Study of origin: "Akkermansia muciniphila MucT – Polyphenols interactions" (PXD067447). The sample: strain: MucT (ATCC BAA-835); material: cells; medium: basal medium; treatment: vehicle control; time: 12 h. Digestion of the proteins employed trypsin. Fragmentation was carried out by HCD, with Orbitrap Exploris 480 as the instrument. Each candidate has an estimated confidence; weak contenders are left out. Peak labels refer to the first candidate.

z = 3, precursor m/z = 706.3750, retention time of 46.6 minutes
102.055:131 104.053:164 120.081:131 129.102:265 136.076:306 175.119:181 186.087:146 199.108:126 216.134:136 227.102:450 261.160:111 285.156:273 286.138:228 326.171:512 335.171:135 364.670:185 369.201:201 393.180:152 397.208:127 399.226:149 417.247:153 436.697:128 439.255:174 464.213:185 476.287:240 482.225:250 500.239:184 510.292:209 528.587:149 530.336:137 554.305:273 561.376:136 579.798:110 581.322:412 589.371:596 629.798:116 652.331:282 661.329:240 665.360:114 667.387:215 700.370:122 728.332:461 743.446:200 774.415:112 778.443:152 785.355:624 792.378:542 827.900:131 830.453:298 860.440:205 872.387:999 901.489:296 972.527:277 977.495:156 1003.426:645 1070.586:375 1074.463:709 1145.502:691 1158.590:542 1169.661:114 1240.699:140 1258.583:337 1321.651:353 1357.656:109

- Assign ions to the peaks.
  y_1 +R at 175.119, y_3 +EL at 417.247, y_4 +H at 554.305, y_5 +I at 667.387, y_6 +Y at 830.453, y_7 +A at 901.489, y_8 +A at 972.527, y_10 +GE at 1158.590, y_10++ at 579.798, y_11 +Y at 1321.651, y_11++ at 661.329, y_13++ +LL at 774.415, y_15++ +GD at 860.440, b_2 +QG at 186.087, b_3 +V at 285.156, y_11-H2O++ at 652.331, b_7-H2O at 665.360, b_8-H2O at 778.443, precursor-H2O+++ at 700.370, int. IGD at 286.138, int. IGDL at 399.226, Imm-E at 102.055, Imm-Y at 136.076

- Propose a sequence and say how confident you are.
  1) QGVIGDLLYGEAAYIHELR | 0.99

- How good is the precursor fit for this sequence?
  Taking 706.3724 as the calculated m/z, the error equals +3.7 ppm.